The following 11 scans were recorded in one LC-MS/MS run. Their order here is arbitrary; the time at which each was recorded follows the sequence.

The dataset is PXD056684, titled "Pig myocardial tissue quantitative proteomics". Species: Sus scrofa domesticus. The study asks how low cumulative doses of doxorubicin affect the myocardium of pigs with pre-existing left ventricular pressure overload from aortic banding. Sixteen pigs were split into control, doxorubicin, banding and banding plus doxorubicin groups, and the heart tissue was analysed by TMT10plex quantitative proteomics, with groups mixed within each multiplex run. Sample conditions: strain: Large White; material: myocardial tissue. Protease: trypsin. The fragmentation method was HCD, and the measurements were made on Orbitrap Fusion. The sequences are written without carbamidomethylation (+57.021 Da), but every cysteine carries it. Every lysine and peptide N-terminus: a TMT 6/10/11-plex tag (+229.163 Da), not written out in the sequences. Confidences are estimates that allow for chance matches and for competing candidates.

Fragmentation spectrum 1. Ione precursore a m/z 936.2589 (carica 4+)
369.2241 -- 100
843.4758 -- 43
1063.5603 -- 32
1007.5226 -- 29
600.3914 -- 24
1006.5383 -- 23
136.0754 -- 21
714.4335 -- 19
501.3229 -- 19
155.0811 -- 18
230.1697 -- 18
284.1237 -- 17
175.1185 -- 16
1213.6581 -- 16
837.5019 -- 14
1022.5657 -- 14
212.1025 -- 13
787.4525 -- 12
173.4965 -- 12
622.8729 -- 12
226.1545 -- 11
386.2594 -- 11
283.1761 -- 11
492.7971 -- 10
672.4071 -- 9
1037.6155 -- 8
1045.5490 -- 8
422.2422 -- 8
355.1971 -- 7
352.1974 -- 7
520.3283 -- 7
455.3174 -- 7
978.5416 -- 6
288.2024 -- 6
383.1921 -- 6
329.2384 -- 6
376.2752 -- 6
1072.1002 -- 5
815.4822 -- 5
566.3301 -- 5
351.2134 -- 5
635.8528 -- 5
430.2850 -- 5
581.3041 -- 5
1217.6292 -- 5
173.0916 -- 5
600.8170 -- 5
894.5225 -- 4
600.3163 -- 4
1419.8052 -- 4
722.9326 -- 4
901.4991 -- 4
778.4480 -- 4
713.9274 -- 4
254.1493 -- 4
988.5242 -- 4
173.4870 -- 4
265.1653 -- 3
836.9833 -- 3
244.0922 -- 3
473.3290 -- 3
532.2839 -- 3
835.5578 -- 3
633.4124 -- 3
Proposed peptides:
  VTAVNEYGPGVPADVPKPVLASDPLSEPDPPR, probability 99%
Ion assignments:
mz,ion
136.0754,imm. Y
155.0811,GP internal
173.0916,TA internal
175.1185,y1
212.1025,GPG internal
230.1697,intact tag
244.0922,NE internal
254.1493,PGV internal
284.1237,PAD internal
329.2384,b1
351.2134,y3-H2O
352.1974,y3-NH3
369.2241,y3
383.1921,VPAD internal
422.2422,PGVPA internal
430.2850,b2
455.3174,PK internal
473.3290,a3
501.3229,b3
581.3041,y5
600.3914,b4
714.4335,b5
815.4822,a6
835.5578,PKPVLA internal
837.5019,PADVPK internal
843.4758,b6
978.5416,a7
988.5242,b7-H2O
1006.5383,b7
1007.5226,y9
1022.5657,y17++
1045.5490,b8-H2O
1063.5603,b8
1072.1002,y18++
1213.6581,y21++
1217.6292,b10
RT (min): 185.8

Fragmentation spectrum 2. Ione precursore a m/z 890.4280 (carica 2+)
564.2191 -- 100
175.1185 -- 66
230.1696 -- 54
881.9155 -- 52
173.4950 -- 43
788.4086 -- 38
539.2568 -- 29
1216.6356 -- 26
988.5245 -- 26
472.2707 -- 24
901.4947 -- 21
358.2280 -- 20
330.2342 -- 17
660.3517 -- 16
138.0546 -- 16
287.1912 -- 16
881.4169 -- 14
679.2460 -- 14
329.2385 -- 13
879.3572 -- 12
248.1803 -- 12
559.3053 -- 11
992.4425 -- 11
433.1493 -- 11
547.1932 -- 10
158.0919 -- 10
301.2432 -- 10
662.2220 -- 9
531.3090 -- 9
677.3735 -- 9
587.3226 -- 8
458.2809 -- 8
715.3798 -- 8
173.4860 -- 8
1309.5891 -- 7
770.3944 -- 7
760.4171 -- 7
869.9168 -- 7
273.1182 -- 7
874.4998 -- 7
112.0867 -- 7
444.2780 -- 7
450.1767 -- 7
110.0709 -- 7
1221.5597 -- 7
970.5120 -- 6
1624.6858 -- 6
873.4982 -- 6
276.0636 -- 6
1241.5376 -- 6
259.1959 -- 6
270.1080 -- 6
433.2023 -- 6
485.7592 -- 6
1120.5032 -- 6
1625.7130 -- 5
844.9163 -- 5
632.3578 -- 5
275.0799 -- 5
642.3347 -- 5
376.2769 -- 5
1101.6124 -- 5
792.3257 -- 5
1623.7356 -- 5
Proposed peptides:
  GANSTQLSIDNCDR, probability 99%
Ion assignments:
mz,ion
112.0867,imm. R-NH3
158.0919,y1-NH3
175.1185,y1
230.1696,intact tag
259.1959,a1
273.1182,y2-NH3
275.0799,NC internal
276.0636,CD internal
287.1912,b1
330.2342,a2
358.2280,b2
433.1493,y3-NH3
444.2780,a3
450.1767,y3
472.2707,b3
531.3090,a4
547.1932,y4-NH3
559.3053,b4
564.2191,y4
632.3578,a5
642.3347,b5-H2O
660.3517,b5
662.2220,y5-NH3
679.2460,y5
760.4171,a6
770.3944,b6-H2O
788.4086,b6
792.3257,y6
873.4982,a7
874.4998,a7 isotope
879.3572,y7
881.4169,parent-H2O++
881.9155,parent-NH3++
901.4947,b7
970.5120,b8-H2O
988.5245,b8
992.4425,y8
1101.6124,b9
1120.5032,y9
1216.6356,b10
1221.5597,y10
RT (min): 38.9

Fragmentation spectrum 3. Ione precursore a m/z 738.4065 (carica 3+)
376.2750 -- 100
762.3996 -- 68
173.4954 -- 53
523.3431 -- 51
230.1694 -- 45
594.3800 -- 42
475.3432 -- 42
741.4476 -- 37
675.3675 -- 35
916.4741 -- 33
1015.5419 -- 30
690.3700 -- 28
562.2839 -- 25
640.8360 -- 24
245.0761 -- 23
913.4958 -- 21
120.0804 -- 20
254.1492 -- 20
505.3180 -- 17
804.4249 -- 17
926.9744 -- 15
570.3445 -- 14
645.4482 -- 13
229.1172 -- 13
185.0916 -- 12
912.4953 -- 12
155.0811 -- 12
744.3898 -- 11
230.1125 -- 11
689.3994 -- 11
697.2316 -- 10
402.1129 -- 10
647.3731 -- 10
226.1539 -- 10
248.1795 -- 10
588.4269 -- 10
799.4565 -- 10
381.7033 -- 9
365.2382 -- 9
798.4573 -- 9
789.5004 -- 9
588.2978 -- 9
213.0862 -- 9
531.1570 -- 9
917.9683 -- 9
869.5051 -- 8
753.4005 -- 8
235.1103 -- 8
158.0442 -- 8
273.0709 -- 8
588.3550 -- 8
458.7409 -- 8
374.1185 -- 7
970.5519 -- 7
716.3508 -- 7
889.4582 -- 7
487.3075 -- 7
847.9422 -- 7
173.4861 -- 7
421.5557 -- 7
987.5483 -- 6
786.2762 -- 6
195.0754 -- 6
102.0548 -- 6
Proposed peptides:
  ATCISPGVVETQFAFK, probability 99%
Ion assignments:
mz,ion
102.0548,imm. E
120.0804,imm. F
155.0811,PG internal
185.0916,SP internal
229.1172,VE internal
230.1125,TQ internal
230.1694,intact tag
254.1492,PGV internal
376.2750,y1
523.3431,y2
562.2839,b3
594.3800,y3
647.3731,a4
675.3675,b4
741.4476,y4
744.3898,b5-H2O
762.3996,b5
869.5051,y5
916.4741,b7
970.5519,y6
987.5483,a8
1015.5419,b8
RT (min): 173.3

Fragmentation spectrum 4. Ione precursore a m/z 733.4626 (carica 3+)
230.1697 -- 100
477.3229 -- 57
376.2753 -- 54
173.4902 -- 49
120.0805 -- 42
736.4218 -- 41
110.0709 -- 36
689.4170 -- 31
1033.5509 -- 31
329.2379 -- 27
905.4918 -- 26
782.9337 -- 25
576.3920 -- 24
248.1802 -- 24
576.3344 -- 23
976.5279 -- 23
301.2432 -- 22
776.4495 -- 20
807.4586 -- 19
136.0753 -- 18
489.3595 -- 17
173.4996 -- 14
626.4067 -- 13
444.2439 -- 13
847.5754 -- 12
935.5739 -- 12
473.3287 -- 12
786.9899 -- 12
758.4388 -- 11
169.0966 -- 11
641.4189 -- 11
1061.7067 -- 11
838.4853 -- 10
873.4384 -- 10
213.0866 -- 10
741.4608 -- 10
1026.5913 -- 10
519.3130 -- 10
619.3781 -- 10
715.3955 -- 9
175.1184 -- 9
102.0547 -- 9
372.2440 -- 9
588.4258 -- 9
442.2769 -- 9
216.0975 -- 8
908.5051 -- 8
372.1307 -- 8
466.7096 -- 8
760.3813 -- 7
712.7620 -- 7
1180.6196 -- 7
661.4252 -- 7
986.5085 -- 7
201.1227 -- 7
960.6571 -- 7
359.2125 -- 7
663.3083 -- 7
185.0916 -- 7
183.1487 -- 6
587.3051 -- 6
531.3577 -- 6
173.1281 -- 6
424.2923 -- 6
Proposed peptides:
  VPSLPDVTVTLGGKK, probability 99%
Ion assignments:
mz,ion
230.1697,intact tag
301.2432,a1
329.2379,b1
376.2753,y1
424.2923,y4++
531.3577,y6++
626.4067,b4
786.9899,y11++
838.4853,b6
847.5754,y4
935.5739,y14++
960.6571,y5
1061.7067,y6
RT (min): 154.7

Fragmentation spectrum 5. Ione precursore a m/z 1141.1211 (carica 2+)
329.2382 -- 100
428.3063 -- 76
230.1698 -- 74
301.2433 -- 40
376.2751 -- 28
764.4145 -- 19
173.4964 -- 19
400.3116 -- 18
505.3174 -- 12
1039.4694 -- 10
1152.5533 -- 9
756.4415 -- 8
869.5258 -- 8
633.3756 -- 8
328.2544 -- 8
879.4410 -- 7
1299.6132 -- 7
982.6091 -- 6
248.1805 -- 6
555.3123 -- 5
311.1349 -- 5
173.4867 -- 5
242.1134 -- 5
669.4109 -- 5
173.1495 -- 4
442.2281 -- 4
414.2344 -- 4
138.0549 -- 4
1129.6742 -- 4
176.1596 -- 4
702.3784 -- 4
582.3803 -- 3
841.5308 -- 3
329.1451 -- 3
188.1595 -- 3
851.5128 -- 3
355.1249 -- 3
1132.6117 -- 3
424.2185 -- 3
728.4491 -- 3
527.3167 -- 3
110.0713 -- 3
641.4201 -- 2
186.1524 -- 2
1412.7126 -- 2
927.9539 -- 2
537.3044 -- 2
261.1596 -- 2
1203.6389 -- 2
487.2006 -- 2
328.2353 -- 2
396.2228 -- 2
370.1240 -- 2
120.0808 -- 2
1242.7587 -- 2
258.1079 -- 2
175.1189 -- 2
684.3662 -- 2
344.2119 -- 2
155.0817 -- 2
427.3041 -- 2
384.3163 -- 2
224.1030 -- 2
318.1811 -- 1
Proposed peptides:
  VVPGSSILFLCDMQEK, probability 99%
Ion assignments:
mz,ion
120.0808,imm. F
155.0817,PG internal
224.1030,PGS-H2O internal
230.1698,intact tag
242.1134,PGS internal
258.1079,QE internal
261.1596,LF internal
301.2433,a1
329.1451,PGSS internal
329.2382,b1
376.2751,y1
400.3116,a2
428.3063,b2
442.2281,PGSSI internal
505.3174,y2
555.3123,PGSSIL internal
582.3803,b4
633.3756,y3
641.4201,a5
669.4109,b5
728.4491,a6
756.4415,b6
764.4145,y4
841.5308,a7
851.5128,b7-H2O
869.5258,b7
879.4410,y5
982.6091,b8
1039.4694,y6
1129.6742,b9
1132.6117,parent-NH3++
1152.5533,y7
1242.7587,b10
1299.6132,y8
1412.7126,y9
RT (min): 225.1

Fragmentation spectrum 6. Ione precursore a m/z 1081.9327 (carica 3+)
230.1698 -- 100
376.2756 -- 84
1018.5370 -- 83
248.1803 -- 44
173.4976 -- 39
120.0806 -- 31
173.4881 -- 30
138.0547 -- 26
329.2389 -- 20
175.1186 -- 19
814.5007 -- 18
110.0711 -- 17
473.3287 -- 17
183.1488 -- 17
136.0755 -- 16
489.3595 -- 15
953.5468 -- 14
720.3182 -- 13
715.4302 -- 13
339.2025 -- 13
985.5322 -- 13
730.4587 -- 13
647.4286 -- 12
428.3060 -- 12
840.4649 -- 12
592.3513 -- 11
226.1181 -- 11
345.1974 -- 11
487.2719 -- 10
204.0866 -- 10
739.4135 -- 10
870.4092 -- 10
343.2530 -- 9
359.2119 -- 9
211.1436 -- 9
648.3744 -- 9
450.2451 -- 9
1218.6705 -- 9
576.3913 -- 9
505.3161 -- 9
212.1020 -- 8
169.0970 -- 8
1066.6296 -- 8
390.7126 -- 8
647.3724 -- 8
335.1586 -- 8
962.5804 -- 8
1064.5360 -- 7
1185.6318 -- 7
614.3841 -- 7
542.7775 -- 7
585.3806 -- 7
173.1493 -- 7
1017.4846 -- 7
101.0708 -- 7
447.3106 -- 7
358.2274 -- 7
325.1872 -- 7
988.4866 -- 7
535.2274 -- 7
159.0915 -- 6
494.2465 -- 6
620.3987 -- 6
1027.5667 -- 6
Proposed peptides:
  VVWTVFQEPIQLHENQILTFSEK, probability 99%
Ion assignments:
mz,ion
101.0708,imm. Q
110.0711,imm. H
120.0806,imm. F
159.0915,imm. W
230.1698,intact tag
329.2389,b1
339.2025,PIQ internal
376.2756,y1
428.3060,b2
505.3161,y2
592.3513,y3
614.3841,b3
715.4302,b4
739.4135,y4
814.5007,b5
840.4649,y5
953.5468,y6
1066.6296,y7
1218.6705,b8
RT (min): 256.7

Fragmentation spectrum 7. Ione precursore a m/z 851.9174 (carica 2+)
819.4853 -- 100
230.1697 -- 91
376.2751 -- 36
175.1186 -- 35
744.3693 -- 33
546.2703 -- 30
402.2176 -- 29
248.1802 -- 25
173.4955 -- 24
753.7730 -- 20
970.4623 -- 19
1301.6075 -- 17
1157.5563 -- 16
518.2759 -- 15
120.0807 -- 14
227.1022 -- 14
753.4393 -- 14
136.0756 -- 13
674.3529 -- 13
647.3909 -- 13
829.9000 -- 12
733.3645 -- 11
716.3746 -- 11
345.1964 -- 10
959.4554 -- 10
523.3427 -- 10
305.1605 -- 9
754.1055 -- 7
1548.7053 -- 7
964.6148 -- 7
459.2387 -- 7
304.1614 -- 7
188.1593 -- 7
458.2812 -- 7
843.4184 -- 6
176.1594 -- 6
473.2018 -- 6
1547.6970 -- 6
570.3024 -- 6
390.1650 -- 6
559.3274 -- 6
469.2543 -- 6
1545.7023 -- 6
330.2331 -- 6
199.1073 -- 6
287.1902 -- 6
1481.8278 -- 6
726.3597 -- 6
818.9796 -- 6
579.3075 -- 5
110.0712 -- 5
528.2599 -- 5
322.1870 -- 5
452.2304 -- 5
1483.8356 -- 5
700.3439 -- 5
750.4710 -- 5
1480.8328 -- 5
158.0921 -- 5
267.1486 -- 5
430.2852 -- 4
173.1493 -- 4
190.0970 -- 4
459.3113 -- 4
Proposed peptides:
  GDGSPTPEYTFFR, probability 99%
Ion assignments:
mz,ion
120.0807,imm. F
136.0756,imm. Y
158.0921,y1-NH3
175.1186,y1
230.1697,intact tag
287.1902,b1
305.1605,y2-NH3
322.1870,y2
390.1650,PEY internal
402.2176,b2
452.2304,y3-NH3
459.2387,b3
469.2543,y3
518.2759,a4
528.2599,b4-H2O
546.2703,b4
570.3024,y4
716.3746,a6
726.3597,b6-H2O
733.3645,y5
744.3693,b6
959.4554,y7
970.4623,b8
1157.5563,y9
1301.6075,y11
RT (min): 111.6

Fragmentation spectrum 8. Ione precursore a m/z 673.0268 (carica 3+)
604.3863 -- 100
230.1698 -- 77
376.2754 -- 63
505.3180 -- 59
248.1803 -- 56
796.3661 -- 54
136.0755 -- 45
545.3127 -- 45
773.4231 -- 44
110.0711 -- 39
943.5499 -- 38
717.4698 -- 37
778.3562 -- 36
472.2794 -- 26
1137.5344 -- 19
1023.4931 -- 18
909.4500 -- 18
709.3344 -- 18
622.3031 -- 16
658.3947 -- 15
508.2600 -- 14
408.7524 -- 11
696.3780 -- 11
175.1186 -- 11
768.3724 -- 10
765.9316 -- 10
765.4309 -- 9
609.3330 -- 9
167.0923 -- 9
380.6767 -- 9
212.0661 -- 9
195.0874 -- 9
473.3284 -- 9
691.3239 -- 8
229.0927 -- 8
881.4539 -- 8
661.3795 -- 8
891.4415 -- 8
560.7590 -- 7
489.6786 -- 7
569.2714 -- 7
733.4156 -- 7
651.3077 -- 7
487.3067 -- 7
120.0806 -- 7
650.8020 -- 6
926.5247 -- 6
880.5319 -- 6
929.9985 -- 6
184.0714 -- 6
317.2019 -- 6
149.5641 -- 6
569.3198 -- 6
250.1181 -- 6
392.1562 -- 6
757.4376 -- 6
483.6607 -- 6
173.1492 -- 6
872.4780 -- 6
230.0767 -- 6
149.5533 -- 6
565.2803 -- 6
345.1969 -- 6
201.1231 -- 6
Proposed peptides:
  YDGGSSINNYIVEK, probability 99%
Ion assignments:
mz,ion
136.0755,imm. Y
201.1231,SI internal
229.0927,NN internal
230.0767,DGG internal
230.1698,intact tag
376.2754,y1
392.1562,NNY internal
487.3067,y2-H2O
505.3180,y2
508.2600,b2
565.2803,b3
604.3863,y3
622.3031,b4
691.3239,b5-H2O
709.3344,b5
717.4698,y4
768.3724,a6
778.3562,b6-H2O
796.3661,b6
880.5319,y5
881.4539,a7
891.4415,b7-H2O
909.4500,b7
1023.4931,b8
1137.5344,b9
RT (min): 115.0

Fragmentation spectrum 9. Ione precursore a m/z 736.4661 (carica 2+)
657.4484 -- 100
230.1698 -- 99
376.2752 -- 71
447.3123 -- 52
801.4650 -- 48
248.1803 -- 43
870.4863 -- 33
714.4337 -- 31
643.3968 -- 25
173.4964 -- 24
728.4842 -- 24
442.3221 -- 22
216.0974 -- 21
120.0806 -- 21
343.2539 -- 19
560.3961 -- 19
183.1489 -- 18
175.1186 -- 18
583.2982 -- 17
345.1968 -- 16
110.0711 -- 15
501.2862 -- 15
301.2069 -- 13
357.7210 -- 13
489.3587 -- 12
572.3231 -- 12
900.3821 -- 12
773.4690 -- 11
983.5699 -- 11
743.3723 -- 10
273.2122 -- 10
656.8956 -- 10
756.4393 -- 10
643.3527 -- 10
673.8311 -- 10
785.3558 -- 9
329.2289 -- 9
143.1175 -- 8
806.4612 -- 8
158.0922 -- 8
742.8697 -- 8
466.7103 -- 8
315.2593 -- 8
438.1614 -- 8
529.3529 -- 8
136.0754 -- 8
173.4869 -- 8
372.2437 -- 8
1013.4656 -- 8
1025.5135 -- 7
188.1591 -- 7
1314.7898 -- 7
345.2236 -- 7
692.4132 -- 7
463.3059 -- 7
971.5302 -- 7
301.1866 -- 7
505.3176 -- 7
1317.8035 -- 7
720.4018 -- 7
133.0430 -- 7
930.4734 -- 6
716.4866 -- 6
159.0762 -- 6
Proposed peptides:
  AAEAAINILK, probability 99%
Ion assignments:
mz,ion
230.1698,intact tag
273.2122,a1
301.2069,b1
372.2437,b2
376.2752,y1
489.3587,y2
501.2862,b3
572.3231,b4
716.4866,y4
756.4393,b6
870.4863,b7
983.5699,b8
RT (min): 127.4

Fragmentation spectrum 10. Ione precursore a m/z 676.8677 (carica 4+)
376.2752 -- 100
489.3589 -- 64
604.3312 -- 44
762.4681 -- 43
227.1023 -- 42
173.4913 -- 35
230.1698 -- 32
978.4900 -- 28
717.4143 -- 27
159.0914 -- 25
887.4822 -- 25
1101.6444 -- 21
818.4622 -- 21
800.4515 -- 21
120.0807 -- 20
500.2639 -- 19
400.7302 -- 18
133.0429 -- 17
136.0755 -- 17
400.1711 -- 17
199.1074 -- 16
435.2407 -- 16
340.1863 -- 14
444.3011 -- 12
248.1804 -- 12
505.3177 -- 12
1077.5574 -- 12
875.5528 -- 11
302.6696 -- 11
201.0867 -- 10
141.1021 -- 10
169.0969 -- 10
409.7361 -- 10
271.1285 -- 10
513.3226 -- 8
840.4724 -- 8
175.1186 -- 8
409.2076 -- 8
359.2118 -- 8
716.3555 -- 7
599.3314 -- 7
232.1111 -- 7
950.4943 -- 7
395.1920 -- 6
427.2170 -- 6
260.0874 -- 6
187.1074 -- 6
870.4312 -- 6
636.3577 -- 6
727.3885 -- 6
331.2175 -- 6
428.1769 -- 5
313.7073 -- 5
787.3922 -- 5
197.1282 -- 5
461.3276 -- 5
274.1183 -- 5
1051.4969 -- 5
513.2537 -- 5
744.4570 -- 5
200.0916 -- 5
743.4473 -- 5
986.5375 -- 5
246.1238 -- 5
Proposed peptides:
  TLCLTCVVSGDPAPEISWLK, probability 99%
Ion assignments:
mz,ion
133.0429,imm. C(cam)
141.1021,PA-CO internal
159.0914,imm. W
169.0969,PA internal
187.1074,VS internal
199.1074,PE-CO internal
227.1023,PE internal
230.1698,intact tag
246.1238,SW-CO internal
260.0874,SGD internal
274.1183,SW internal
331.2175,b1
340.1863,PEI internal
376.2752,y1
395.1920,PAPE internal
427.2170,PEIS internal
444.3011,b2
489.3589,y2
604.3312,b3
717.4143,b4
744.4570,y4-H2O
762.4681,y4
800.4515,b5-H2O
818.4622,b5
875.5528,y5
950.4943,a6
978.4900,b6
1077.5574,b7
1101.6444,y7
RT (min): 256.9

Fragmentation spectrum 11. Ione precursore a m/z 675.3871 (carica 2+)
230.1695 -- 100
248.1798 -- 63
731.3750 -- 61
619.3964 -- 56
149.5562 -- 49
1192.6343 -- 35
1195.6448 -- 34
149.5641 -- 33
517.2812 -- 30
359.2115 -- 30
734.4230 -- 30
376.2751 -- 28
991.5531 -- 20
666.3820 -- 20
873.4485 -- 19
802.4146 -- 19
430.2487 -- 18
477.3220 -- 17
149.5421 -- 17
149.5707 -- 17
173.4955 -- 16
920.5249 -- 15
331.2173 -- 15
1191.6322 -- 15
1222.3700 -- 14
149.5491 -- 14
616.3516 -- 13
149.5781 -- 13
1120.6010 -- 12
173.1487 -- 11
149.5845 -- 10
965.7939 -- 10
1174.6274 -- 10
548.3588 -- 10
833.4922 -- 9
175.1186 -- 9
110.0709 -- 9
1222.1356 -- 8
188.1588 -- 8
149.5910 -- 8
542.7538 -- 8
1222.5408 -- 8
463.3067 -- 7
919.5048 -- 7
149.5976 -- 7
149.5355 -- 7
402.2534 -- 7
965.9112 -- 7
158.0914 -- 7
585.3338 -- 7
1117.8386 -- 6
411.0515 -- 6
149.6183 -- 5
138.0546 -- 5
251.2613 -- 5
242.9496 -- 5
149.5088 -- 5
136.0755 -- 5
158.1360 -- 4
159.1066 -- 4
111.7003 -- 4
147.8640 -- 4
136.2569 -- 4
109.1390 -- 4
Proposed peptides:
  EASVDAATK, probability 99%
Ion assignments:
mz,ion
230.1695,intact tag
331.2173,a1
359.2115,b1
376.2751,y1
402.2534,a2
430.2487,b2
477.3220,y2
517.2812,b3
548.3588,y3
616.3516,b4
619.3964,y4
666.3820,parent-H2O++
731.3750,b5
734.4230,y5
802.4146,b6
833.4922,y6
873.4485,b7
920.5249,y7
991.5531,y8
RT (min): 31.2